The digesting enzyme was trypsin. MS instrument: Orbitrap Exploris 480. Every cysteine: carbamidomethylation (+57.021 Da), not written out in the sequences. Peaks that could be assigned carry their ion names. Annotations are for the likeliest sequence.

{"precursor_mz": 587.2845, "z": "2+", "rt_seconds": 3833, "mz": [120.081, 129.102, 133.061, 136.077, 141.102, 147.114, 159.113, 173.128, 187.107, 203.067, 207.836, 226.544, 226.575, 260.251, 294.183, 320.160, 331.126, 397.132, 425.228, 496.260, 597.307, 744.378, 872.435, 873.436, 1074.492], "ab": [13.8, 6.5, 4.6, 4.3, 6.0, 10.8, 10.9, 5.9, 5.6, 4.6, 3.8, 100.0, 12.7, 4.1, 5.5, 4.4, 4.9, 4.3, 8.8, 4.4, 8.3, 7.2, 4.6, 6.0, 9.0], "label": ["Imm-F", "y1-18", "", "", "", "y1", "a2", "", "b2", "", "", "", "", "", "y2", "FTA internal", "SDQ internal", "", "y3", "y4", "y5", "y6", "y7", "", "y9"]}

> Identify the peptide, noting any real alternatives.
1. VSDQFTAMFK, very strong, 99%